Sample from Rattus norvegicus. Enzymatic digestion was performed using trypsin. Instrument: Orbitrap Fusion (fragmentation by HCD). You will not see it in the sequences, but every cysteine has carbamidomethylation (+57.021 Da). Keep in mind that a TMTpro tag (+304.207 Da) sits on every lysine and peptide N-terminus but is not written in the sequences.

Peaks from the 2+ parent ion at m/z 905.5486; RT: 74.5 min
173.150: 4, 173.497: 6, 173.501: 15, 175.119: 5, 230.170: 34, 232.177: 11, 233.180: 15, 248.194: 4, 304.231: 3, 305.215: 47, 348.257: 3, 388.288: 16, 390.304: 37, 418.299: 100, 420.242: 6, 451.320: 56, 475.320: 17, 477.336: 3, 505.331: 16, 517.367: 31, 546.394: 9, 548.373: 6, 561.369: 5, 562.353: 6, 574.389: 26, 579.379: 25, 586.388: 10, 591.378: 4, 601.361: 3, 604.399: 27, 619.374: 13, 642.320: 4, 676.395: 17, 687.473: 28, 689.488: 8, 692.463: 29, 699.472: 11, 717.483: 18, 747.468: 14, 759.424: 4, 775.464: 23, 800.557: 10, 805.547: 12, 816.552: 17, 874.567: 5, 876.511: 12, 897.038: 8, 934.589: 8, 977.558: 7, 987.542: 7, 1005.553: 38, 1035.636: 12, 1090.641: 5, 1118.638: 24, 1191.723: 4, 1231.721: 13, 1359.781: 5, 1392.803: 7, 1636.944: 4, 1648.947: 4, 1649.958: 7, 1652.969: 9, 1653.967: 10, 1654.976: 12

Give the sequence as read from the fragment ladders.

Precursor record: m/z 905.5486 | charge 2+ | neutral mass 1809.083 Da.

y ions read from the C-terminal end; the starting point is water plus a proton (19.018):
y1 451.320: +432.302 = K(+304.21)
y2 579.379: +128.059 = Q
y3 692.463: +113.084 = L/I
y4 805.547: +113.084 = L/I
y5 934.589: +129.042 = E
y6 1035.636: +101.047 = T
y(n) 1191.723: +156.087 = a gap that could be R, or G + V
y(n) 1392.803: +201.080 = a gap that could be N + S
Step from the final y ion to the whole peptide (MH+): 417.29 = L/I with the terminal +304.21

We read the b series from the N-terminus, starting from a proton (1.007):
b1 418.299: +417.292 = L/I with the terminal +304.21
b2 505.331: +87.032 = S
b3 619.374: +114.043 = N
b4 676.395: +57.021 = G
b5 775.464: +99.069 = V
b6 876.511: +101.047 = T
b7 1005.553: +129.042 = E
b8 1118.638: +113.085 = L/I
b9 1231.721: +113.083 = L/I
b10 1359.781: +128.060 = Q
End of the b ladder to MH+ - H2O: 432.30 = K(+304.21)

Record: peptide LSNGVTEILQK, matched; mass 1809.086 Da, calculated. These steps cannot tell L from I.

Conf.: 99%
What each peak is: intact tag 305.215; a1 390.304; b1 418.299; y1 451.320; a2 477.336; b2 505.331; y2-H2O 561.369; y2-NH3 562.353; y2 579.379; a3 591.378; b3-H2O 601.361; b3 619.374; b4 676.395; y3 692.463; a5 747.468; b5 775.464; y4 805.547; b6 876.511; prec-NH3^2+ 897.038; y5 934.589; a7 977.558; b7-H2O 987.542; b7 1005.553; y6 1035.636; a8 1090.641; b8 1118.638; y8 1191.723; b9 1231.721; b10 1359.781; y10 1392.803